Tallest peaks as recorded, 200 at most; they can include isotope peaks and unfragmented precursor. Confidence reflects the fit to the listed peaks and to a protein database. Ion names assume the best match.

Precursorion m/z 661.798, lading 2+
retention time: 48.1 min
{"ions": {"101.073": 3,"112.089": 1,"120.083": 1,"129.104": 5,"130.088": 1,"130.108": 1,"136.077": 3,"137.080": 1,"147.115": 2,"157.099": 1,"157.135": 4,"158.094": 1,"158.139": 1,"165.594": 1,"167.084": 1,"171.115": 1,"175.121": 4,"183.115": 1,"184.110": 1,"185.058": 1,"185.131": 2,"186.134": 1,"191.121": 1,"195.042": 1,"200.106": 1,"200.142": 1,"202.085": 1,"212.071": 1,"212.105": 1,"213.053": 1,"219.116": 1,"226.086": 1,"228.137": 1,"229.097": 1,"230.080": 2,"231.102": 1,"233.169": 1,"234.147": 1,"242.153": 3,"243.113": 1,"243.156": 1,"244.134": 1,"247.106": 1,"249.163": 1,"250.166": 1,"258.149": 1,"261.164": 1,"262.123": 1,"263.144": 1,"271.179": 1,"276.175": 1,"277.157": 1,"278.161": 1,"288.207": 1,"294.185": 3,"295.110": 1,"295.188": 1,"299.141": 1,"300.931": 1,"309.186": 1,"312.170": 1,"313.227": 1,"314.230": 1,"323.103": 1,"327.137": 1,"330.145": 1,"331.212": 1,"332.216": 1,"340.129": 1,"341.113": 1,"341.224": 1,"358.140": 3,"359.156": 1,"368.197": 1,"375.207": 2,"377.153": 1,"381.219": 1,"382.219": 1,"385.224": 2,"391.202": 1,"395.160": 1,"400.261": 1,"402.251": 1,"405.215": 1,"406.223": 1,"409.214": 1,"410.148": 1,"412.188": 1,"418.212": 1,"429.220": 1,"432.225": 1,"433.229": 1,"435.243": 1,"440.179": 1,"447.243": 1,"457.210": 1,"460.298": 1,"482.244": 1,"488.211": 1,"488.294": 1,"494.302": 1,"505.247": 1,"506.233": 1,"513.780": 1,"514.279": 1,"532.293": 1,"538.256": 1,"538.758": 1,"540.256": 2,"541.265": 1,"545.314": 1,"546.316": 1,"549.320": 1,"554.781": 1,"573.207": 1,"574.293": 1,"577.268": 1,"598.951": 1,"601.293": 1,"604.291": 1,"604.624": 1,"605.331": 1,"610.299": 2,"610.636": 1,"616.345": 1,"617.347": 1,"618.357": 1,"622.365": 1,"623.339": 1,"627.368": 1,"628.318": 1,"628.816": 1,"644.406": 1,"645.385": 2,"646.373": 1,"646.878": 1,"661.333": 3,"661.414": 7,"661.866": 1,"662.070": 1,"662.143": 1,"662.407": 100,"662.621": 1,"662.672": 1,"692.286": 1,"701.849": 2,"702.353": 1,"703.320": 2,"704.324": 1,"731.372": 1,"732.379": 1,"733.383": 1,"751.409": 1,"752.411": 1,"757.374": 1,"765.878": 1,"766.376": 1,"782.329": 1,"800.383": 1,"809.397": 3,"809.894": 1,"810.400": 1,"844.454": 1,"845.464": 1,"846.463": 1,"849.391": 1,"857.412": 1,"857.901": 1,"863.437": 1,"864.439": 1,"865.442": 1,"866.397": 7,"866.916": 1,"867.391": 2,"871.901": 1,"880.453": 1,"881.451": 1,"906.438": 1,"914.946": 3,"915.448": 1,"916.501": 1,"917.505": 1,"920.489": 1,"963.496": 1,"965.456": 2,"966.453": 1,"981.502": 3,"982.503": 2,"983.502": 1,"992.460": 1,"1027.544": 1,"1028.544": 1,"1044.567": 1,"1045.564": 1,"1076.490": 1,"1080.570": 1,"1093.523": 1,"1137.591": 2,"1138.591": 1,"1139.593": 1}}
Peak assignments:
y1+ +K: 147.115
y2+ +F: 294.185
y3+ +D: 409.214
y4+ +M: 540.256
y5+ +Y: 703.320
y7+ +VY: 965.456
y8+ +Q: 1093.523
b2+ +DN: 230.080
b3+ +Q: 358.140
b4+ +V: 457.210
y1-H2O+: 129.104
y1-NH3+: 130.088
y2-H2O+: 276.175
y2-NH3+: 277.157
y3-H2O+: 391.202
y8-NH3+: 1076.490
y8-H2O++: 538.256
b2-H2O+: 212.071
b2-NH3+: 213.053
b3-H2O+: 340.129
b3-NH3+: 341.113
b4-NH3+: 440.179
a2+: 202.085
a3+: 330.145
internal NQVY: 505.247
internal YYMD: 573.207
imm. Q: 101.073
imm. F: 120.083
imm. Y: 136.077
y1-H2O+ iso1: 130.108
imm. Y iso1: 137.080
y2+ iso1: 295.188
y8-H2O++ iso1: 538.758
y5+ iso1: 704.324
y7+ iso1: 966.453
Candidate sequences:
- DNQVYYMDFK - 99%
Chemical formula: C60H83N13O19S
Explained intensity: 15%
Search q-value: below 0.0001
Observed mass: 1321.581 Da
Order not fixed by the main ion series: D1-N2
Apparently also in the isolation window: YLQALDAIQER, charge 2, m/z 660.36; its peaks: y1+ 175.121, b3+ 405.215, y3+ 432.225, y4+ 545.314, y5+ 616.345, y6+ 731.372

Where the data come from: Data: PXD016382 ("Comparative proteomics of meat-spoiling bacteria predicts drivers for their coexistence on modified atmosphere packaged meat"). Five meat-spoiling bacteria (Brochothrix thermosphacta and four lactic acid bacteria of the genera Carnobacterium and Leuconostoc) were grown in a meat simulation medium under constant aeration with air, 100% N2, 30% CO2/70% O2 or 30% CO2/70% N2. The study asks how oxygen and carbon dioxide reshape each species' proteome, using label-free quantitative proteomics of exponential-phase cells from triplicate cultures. Conditions of this sample: material: bacterial cells; medium: meat simulation medium; time: exponential growth phase. The protein sample was treated with trypsin for digestion. The instrument was Q Exactive HF-X, and the fragmentation method was HCD.